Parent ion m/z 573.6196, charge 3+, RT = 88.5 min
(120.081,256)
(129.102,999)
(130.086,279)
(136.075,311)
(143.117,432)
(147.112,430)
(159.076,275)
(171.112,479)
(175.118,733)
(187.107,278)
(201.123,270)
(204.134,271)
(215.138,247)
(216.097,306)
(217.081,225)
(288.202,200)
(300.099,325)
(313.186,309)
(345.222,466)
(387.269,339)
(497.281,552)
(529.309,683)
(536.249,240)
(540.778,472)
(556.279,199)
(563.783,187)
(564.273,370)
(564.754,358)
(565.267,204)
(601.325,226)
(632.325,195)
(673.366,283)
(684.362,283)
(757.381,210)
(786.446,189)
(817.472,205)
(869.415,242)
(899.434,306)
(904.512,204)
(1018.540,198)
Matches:
#1 QGMANQANSSIDK[Carbamidomethyl]VAK (0.30)
#2 QGMANQANSSID[Carbamidomethyl]KVAK (0.05)
Positional isomers that this scan does not fully resolve.
Measured neutral mass: 1717.837 Da
Fragment annotation, taking the likeliest candidate: 147.112 y1 | 817.472 y7 | 904.512 y8 | 1018.540 y9 | 129.102 y1-H2O | 130.086 y1-NH3 | 201.123 y2-NH3 | 300.099 b3-NH3

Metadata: Experimental condition: organism: Synechococcus; treatment: cyanophage infection. Enzyme: trypsin. These are HCD spectra acquired on Q Exactive.